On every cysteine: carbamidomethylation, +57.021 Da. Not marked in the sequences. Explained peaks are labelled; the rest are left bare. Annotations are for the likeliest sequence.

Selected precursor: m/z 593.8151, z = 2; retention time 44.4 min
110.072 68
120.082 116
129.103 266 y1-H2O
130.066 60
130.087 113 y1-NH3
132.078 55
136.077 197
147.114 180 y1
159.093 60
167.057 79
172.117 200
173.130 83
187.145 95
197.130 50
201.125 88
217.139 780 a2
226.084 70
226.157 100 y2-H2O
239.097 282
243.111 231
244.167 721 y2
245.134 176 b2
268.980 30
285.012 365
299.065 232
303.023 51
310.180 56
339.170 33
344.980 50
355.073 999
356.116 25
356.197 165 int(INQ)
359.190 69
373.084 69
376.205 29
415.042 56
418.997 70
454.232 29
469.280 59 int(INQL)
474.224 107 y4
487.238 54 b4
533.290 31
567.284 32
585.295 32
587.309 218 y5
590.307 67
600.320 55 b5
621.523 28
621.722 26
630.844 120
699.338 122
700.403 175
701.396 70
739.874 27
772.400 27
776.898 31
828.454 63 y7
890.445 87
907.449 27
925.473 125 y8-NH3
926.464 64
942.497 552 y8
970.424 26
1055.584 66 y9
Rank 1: MINQLLDDPK (99%)
Modified residues: none
Chemical formula: C51H87N13O17S
Calculated monoisotopic mass: 1185.6064 Da
Error: +7.8 ppm
Share of listed intensity explained: 44%
Backbone bonds with an ion: 8 of 9
Observed mass: 1185.616 Da

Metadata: Species sampled: Homo sapiens. The fragmentation method was HCD.